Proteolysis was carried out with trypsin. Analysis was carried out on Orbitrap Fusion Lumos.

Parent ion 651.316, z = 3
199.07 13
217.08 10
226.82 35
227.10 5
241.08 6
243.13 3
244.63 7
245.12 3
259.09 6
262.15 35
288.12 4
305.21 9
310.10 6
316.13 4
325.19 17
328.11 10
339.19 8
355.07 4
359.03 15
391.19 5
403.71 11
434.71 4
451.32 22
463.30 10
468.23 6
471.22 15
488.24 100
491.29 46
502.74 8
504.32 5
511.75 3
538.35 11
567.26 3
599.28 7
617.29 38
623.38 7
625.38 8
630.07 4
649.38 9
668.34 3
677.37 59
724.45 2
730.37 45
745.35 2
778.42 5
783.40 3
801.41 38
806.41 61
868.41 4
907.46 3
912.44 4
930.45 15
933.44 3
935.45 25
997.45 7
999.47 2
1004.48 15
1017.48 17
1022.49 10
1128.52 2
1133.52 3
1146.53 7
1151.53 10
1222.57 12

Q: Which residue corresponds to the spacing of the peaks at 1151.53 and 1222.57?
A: Gap of 71.04 observed, consistent with residue mass 71.04 for alanine (A).

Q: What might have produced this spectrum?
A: [+304.2071]-WWEESEALEPESR (confidence 0.99)

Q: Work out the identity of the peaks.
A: 488.24 y4 | 806.41 b3 | 677.37 b2 | 491.29 b1 | 730.37 y6 | 801.41 y7 | 617.29 y5 | 262.15 y2 | 935.45 b4 | 1017.48 y9 | 1004.48 b5-H2O | 471.22 y4-NH3 | 930.45 y8 | 199.07 ES-H2O internal | 1222.57 b7 | 1151.53 b6 | 463.30 a1 | 217.08 ES internal | 1022.49 b5 | 649.38 a2 | 305.21 whole tag | 599.28 y5-H2O | 244.63 y4++ | 1146.53 y10 | 259.09 EE internal | 241.08 EE-H2O internal | 778.42 a3 | 391.19 y3 | 227.10 EP internal | 288.12 SEA internal | 912.44 y8-H2O | 316.13 WE internal | 245.12 y2-NH3 | 907.46 a4 | 1133.52 b6-H2O | 243.13 LE internal | 783.40 y7-H2O | 999.47 y9-H2O | 1128.52 y10-H2O

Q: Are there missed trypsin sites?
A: Zero missed sites.

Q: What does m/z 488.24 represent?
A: The ion y4 accounts for m/z 488.24: the last 4 residues (PESR), charge 1+.

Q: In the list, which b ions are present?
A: b1, b2, b3, b4, b5, b6 and b7.